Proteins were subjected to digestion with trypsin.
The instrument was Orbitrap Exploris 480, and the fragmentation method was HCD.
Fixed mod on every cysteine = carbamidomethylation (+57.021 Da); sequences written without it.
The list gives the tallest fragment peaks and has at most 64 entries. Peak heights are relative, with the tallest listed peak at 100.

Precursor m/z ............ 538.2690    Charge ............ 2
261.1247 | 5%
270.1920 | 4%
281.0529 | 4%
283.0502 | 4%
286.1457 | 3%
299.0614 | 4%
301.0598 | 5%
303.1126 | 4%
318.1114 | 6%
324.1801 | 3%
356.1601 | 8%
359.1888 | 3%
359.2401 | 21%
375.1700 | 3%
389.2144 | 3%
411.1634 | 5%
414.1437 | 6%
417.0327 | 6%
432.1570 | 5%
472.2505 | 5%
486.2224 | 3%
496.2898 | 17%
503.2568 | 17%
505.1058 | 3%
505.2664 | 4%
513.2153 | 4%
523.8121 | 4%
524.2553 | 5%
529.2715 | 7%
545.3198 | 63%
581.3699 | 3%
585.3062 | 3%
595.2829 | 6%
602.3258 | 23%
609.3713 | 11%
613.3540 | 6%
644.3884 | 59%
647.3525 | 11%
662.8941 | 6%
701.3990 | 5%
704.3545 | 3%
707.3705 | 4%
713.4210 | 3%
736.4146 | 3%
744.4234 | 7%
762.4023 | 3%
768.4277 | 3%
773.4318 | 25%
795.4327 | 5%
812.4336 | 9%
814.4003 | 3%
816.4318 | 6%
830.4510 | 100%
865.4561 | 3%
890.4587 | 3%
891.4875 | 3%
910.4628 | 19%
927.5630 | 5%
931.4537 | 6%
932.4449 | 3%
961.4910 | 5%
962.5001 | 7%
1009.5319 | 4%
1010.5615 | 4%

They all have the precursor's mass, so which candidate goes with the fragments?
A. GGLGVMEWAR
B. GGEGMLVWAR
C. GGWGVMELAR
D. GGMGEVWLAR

D
The b and y ion matches total 1 for A, 3 for B, 2 for C and 8 for D.

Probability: 99%
Fragment assignments:
m/z 359.2401: y3
m/z 545.3198: y4
m/z 644.3884: y5
m/z 773.4318: y6
m/z 830.4510: y7
m/z 961.4910: y8
m/z 303.1126: b4
m/z 432.1570: b5
m/z 414.1437: b5-H2O
m/z 513.2153: b6-H2O
m/z 529.2715: parent-H2O++
m/z 318.1114: MGE internal
Probably co-isolated: RIPEIADDVVNVDR, charge 3, m/z 537.62; its peaks: b2 270.1920, y3 389.2144, b4 496.2898, y4 503.2568, y5 602.3258, b5 609.3713, y6 701.3990, b7 795.4327, b8 910.4628, y8 931.4537, b9 1009.5319